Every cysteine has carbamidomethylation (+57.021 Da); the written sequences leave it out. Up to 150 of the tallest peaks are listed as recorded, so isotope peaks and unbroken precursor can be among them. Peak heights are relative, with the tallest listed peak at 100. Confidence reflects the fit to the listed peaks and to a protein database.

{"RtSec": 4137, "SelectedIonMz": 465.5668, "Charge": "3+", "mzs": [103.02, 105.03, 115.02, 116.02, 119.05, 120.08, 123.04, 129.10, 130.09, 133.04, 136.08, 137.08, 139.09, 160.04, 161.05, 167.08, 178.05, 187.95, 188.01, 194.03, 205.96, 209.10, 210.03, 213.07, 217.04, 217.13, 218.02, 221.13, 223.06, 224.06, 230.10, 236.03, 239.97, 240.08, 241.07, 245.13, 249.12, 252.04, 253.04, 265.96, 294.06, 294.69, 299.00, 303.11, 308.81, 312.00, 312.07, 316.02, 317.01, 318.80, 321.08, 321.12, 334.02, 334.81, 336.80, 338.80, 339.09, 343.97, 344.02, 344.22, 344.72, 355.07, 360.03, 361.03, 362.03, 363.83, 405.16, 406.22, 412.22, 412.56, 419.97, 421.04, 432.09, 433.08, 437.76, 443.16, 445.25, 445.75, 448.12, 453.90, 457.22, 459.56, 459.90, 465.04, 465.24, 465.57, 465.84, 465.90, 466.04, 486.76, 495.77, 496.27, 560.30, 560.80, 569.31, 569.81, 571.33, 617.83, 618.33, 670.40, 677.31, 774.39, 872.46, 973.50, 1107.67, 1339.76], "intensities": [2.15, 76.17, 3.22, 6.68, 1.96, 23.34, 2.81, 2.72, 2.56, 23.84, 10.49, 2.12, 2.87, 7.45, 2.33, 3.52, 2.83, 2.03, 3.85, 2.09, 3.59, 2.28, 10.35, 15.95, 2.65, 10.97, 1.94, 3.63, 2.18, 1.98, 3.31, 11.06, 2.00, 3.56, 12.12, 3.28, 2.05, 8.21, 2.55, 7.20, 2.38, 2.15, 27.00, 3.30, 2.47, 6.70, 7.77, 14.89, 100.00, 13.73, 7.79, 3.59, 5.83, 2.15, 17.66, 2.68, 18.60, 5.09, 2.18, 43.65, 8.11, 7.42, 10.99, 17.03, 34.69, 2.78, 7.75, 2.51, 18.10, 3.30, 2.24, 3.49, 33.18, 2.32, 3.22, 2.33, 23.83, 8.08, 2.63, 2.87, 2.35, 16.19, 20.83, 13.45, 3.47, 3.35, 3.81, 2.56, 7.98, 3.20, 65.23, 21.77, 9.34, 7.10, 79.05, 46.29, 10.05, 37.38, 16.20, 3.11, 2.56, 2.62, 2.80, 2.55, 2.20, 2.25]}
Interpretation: CPFTSDVSIRGR
Estimated confidence: very strong
Mods: only the fixed ones | Error: +1.0 ppm | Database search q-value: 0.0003 | Neutral mass: 1393.679 Da
Assignments:
| m/z | ion |
|---|---|
| 569.31 | y10^2 |
| 495.77 | y9^2 |
| 569.81 | y10^2+i |
| 344.22 | y6^2 |
| 617.83 | y11^2 |
| 133.04 | a1 |
| 445.25 | y8^2 |
| 120.08 | immonium F |
| 496.27 | y9^2+i |
| 459.90 | parent-NH3^3 |
| 412.22 | y11^3 |
| 618.33 | y11^2+i |
| 459.56 | parent-H2O^3 |
| 571.33 | y5-NH3 |
| 560.30 | y10-H2O^2 |
| 344.72 | y6^2+i |
| 445.75 | y8^2+i |
| 405.16 | b3 |
| 560.80 | y10-H2O^2+i |
| 240.08 | b2-H2O |
| 465.57 | parent^3 |
| 230.10 | a2 |
| 412.56 | y11^3+i |
| 486.76 | y9-H2O^2 |
| 670.40 | y6-NH3 |
| 872.46 | y8-NH3 |
| 465.90 | parent^3+i |
| 973.50 | y9-NH3 |
| 294.69 | y5^2 |

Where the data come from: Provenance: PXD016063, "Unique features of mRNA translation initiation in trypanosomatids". The study covers Leishmania tarentolae and Trypanosoma cruzi strain CL Brener. Cleavage enzyme: trypsin. Mass spectrometer: Q Exactive.